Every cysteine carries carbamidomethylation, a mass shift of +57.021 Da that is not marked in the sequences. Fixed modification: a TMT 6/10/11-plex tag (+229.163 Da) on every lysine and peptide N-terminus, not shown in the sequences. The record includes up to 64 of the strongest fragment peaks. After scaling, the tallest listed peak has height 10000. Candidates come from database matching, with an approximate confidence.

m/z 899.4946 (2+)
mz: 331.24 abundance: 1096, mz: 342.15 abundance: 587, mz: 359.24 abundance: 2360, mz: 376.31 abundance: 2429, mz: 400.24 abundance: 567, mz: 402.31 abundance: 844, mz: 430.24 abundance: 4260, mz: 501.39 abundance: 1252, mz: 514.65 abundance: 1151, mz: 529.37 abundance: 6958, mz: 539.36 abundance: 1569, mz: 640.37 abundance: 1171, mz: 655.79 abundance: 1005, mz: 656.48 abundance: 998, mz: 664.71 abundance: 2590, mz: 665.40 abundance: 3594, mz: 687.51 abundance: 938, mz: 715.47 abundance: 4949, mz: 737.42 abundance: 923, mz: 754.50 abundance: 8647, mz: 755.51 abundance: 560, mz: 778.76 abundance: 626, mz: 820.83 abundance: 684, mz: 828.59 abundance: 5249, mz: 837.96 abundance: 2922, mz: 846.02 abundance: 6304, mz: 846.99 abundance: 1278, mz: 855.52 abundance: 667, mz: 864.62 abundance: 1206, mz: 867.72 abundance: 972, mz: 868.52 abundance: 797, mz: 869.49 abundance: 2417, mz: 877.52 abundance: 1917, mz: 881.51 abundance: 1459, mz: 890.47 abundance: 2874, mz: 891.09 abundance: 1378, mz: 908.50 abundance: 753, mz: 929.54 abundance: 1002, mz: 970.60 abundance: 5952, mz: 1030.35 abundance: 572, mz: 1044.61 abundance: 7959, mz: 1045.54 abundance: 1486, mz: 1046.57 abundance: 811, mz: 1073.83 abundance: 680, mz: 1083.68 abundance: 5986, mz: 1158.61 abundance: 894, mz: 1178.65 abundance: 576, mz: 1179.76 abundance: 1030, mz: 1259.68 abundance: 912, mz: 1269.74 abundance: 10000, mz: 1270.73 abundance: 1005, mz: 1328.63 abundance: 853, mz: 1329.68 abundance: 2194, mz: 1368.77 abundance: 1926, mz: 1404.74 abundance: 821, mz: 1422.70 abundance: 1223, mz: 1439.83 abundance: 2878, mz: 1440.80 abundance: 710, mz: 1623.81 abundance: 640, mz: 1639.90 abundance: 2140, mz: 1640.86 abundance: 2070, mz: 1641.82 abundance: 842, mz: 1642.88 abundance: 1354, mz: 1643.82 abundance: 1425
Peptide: EAVWLTDNTYK
Match probability: 99%
Close rivals: none
Monoisotopic mass: 1796.9714 Da; Bond coverage: 10 of 10; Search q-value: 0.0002; Species: Homo sapiens
Peak identities: y1 at 376.31, y2 at 539.36, y3 at 640.37, y4 at 754.50, y5 at 869.49, y6 at 970.60, y7 at 1083.68, y8 at 1269.74, y9 at 1368.77, y10 at 1439.83, b1 at 359.24, b2 at 430.24, b3 at 529.37, b4 at 715.47, b5 at 828.59, b6 at 929.54, b7 at 1044.61, b8 at 1158.61, b9 at 1259.68, b10 at 1422.70, y4-NH3 at 737.42, b10-H2O at 1404.74, a1 at 331.24, a2 at 402.31, a3 at 501.39, a4 at 687.51, p-H2O++ at 890.47, y4 isotope at 755.51, b7 isotope at 1045.54, y8 isotope at 1270.73, y10 isotope at 1440.80

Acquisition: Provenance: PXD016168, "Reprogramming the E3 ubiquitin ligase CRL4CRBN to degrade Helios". The analysed material came from Homo sapiens. Sample details: run type: fraction series; strain: Jurkat; material: cells; health: T-cell acute lymphoblastic leukemia cell line; time: 4 hours; tmt channels: vehicle (DMSO) x3, ALV1 1 µM, ALV2 1 µM; fraction: 22. The protease here was trypsin. Spectra from Orbitrap Fusion Lumos, fragmentation method CID. Fragment tolerance: 0.5 m/z.